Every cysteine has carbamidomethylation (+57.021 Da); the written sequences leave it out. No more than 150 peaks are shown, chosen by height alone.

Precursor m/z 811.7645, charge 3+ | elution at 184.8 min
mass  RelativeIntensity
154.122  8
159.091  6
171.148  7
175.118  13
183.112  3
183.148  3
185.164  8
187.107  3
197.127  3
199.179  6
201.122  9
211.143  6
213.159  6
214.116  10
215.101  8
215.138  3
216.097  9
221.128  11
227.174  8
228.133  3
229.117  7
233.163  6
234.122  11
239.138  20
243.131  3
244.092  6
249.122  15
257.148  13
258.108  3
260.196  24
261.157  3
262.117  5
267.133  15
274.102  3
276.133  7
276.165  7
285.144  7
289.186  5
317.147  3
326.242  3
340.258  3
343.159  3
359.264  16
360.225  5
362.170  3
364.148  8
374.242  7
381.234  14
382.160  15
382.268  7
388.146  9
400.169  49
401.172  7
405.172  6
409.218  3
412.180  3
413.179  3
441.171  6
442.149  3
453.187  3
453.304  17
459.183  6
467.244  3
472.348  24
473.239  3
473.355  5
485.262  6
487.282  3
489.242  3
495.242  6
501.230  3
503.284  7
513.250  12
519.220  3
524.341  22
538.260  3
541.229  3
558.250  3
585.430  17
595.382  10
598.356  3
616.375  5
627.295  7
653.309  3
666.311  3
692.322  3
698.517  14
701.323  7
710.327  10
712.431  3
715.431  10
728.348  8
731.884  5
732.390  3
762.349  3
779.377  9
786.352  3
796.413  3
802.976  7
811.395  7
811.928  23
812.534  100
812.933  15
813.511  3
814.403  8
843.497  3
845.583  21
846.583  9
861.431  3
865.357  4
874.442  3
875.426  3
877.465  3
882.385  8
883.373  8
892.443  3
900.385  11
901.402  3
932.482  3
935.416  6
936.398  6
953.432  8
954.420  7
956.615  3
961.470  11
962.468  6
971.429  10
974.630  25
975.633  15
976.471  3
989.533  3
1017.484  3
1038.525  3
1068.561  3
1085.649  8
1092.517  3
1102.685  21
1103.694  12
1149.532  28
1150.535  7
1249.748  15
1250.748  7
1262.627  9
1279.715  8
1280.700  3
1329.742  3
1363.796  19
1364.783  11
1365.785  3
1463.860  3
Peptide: (ac)-ELDINTDGAVNFQEFLILVIK - good, 90%
Mods: acetylation on the N-terminus; Elemental formula: C112H177N25O35; Monoisotopic mass: 2432.2839 Da; Neutral mass: 2432.272 Da
Peaks accounted for:
m/z 400.169: b(3)
m/z 974.630: y(8)
m/z 472.348: y(4)
m/z 260.196: y(2)
m/z 845.583: y(7)
m/z 1102.685: y(9)
m/z 1363.796: y(11)
m/z 585.430: y(5)
m/z 359.264: y(3)
m/z 382.160: b(3)-H2O
m/z 267.133: b(2)-H2O
m/z 975.633: y(8) M+1
m/z 1249.748: y(10)
m/z 698.517: y(6)
m/z 257.148: a(2)
m/z 513.250: b(4)
m/z 1103.694: y(9) M+1
m/z 234.122: int NF-CO
m/z 900.385: b(8)
m/z 214.116: int VN
m/z 710.327: b(6)-H2O
m/z 971.429: b(9)
m/z 846.583: y(7) M+1
m/z 201.122: int LD-CO
m/z 388.146: int NTDG
m/z 216.097: int NT
m/z 227.174: int LI
m/z 728.348: b(6)
m/z 1085.649: y(9)-NH3
m/z 185.164: int LV-CO
m/z 882.385: b(8)-H2O
m/z 953.432: b(9)-H2O
m/z 883.373: b(8)-NH3
m/z 229.117: int LD
m/z 276.133: int FQ
m/z 627.295: b(5)
m/z 285.144: b(2)
m/z 401.172: b(3) M+1
m/z 503.284: int EFLI
m/z 1250.748: y(10) M+1
m/z 374.242: int FLI
m/z 244.092: int DGA
m/z 213.159: int LV
m/z 495.242: b(4)-H2O
m/z 233.163: int FL-CO
m/z 485.262: a(4)
m/z 199.179: int LI-CO
m/z 616.375: y(10)-H2O²⁺
m/z 262.117: int NF
m/z 473.355: y(4) M+1
m/z 258.108: int QE
m/z 228.133: int IN
m/z 340.258: int LIL
m/z 489.242: int VNFQ
m/z 326.242: int ILV
m/z 956.615: y(8)-H2O
m/z 261.157: int FL
m/z 343.159: int DIN
m/z 519.220: int NFQE
m/z 274.102: int TDG

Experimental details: Species of origin: Homo sapiens. Sample conditions: material: monocyte culture supernatant (secretome); method: SDS-PAGE in-gel digest, nanoLC-MS/MS Q Exactive HCD, label-free. Digest: trypsin. Acquired with HCD fragmentation.